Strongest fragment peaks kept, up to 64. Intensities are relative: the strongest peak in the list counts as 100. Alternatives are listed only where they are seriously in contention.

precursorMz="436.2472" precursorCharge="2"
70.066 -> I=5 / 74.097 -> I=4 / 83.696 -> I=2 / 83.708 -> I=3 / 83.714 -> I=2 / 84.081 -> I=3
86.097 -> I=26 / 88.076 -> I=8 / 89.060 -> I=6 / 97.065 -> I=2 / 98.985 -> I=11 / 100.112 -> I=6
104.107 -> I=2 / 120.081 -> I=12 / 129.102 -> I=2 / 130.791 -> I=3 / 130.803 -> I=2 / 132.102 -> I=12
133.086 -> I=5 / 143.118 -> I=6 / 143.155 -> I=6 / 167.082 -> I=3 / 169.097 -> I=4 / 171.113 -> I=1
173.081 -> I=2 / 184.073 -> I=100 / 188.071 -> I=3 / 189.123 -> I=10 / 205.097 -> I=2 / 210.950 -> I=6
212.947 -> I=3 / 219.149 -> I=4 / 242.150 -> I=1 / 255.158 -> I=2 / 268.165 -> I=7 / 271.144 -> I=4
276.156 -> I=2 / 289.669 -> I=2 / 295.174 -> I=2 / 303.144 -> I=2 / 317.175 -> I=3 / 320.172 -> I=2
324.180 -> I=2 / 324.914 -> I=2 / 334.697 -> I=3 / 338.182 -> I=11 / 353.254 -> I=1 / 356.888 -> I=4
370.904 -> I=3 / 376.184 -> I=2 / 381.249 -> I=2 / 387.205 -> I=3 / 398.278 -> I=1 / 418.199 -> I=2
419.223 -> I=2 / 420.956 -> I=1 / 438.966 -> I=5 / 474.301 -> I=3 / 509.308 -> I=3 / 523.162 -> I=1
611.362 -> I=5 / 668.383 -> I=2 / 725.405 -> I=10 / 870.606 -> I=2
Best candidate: PAVLQSSGL
Est. probability: 0.99
Formula: C38H66N10O13 | Theoretical neutral mass: 870.4811 Da | Matched intensity: 21% | Backbone bonds with an ion: 7 of 8 | Order taken from the database: P1-A2
Identified fragments:
70.066 -> I=5 [imm P] / 74.097 -> I=4 [none] / 83.696 -> I=2 [none] / 83.708 -> I=3 [none] / 83.714 -> I=2 [none] / 84.081 -> I=3 [none]
86.097 -> I=26 [imm L/I] / 88.076 -> I=8 [none] / 89.060 -> I=6 [none] / 97.065 -> I=2 [none] / 98.985 -> I=11 [none] / 100.112 -> I=6 [none]
104.107 -> I=2 [none] / 120.081 -> I=12 [none] / 129.102 -> I=2 [none] / 130.791 -> I=3 [none] / 130.803 -> I=2 [none] / 132.102 -> I=12 [y1+]
133.086 -> I=5 [none] / 143.118 -> I=6 [none] / 143.155 -> I=6 [none] / 167.082 -> I=3 [none] / 169.097 -> I=4 [b2+] / 171.113 -> I=1 [y2-H2O+]
173.081 -> I=2 [none] / 184.073 -> I=100 [none] / 188.071 -> I=3 [none] / 189.123 -> I=10 [y2+] / 205.097 -> I=2 [none] / 210.950 -> I=6 [none]
212.947 -> I=3 [none] / 219.149 -> I=4 [none] / 242.150 -> I=1 [none] / 255.158 -> I=2 [none] / 268.165 -> I=7 [b3+] / 271.144 -> I=4 [none]
276.156 -> I=2 [y3+] / 289.669 -> I=2 [none] / 295.174 -> I=2 [none] / 303.144 -> I=2 [none] / 317.175 -> I=3 [none] / 320.172 -> I=2 [none]
324.180 -> I=2 [none] / 324.914 -> I=2 [none] / 334.697 -> I=3 [none] / 338.182 -> I=11 [none] / 353.254 -> I=1 [a4+] / 356.888 -> I=4 [none]
370.904 -> I=3 [none] / 376.184 -> I=2 [none] / 381.249 -> I=2 [b4+] / 387.205 -> I=3 [none] / 398.278 -> I=1 [none] / 418.199 -> I=2 [none]
419.223 -> I=2 [none] / 420.956 -> I=1 [none] / 438.966 -> I=5 [none] / 474.301 -> I=3 [none] / 509.308 -> I=3 [b5+] / 523.162 -> I=1 [none]
611.362 -> I=5 [none] / 668.383 -> I=2 [none] / 725.405 -> I=10 [none] / 870.606 -> I=2 [none]

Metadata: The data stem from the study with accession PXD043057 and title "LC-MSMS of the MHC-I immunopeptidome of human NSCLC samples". Biological source: Homo sapiens. Recorded for this sample: material: lung tumor tissue; clinical group: non-small cell lung carcinoma; extract: MHC class I immunoprecipitation (W6/32), eluted peptides. A protease was not used on the sample before the peptides were measured. Spectra were acquired on orbitrap.